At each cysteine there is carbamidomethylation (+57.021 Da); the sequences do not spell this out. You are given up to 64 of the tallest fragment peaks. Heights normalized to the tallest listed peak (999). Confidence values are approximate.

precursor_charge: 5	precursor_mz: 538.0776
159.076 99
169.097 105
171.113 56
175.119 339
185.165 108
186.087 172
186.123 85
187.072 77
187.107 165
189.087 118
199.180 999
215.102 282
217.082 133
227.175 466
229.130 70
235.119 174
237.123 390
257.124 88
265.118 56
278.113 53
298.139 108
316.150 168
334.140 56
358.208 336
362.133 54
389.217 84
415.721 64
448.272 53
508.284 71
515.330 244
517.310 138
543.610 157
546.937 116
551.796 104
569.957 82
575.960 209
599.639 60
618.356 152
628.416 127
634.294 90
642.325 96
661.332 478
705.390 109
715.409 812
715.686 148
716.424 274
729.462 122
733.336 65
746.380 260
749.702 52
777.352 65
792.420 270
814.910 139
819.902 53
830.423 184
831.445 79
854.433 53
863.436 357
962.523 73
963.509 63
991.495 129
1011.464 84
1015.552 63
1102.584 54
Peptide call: IIVDTYGGAAPHGGGAFSGKDPTKVDR
Probability correct: 99%
Modified residues: none
Theoretical neutral mass: 2685.3511 Da
Precursor mass error: +0.2 ppm
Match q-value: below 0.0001
Protein: S-adenosylmethionine synthase (metK, Q5LLL2)
Protein positions: 254-280
Order taken from the database: V3-T5, G8-A9, G13-F17, G19-K20, V25-D26
Annotated peaks: internal-AP (169.097), y(1) (175.119), internal-GGA (186.087), internal-GK (186.123), internal-VD-28 (187.107), internal-DT-28 (189.087), a(2) (199.180), internal-VD (215.102), internal-DT (217.082), b(2) (227.175), internal-PH (235.119), internal-TY-28 (237.123), internal-GGAA (257.124), internal-TY (265.118), internal-YGG (278.113), internal-VDT-18 (298.139), internal-VDT (316.150), y(6)^2 (358.208), y(3) (389.217), y(7)^2 (415.721), y(9)^2 (508.284), y(4) (517.310), y(16)^3 (543.610), y(10)^2 (551.796), y(17)^3 (575.960), y(18)^3 (599.639), y(5) (618.356), y(20)^3 (642.325), y(21)^3 (661.332), y(6) (715.409), y(22)^3 (715.686), y(15)^2 (746.380), y(16)^2 (814.910), y(17)-18^2 (854.433), y(17)^2 (863.436), y(21)^2 (991.495), y(9) (1015.552), y(10) (1102.584)

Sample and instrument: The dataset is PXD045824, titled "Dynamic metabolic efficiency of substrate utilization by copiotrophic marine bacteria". Species listed for the study: Alteromonas macleodii and Ruegeria pomeroyi DSS-3. Recorded for this sample: strain: DSS-3; material: cells; medium: glucose + acetate. Proteins were proteolysed with trypsin. The instrument was Orbitrap Fusion.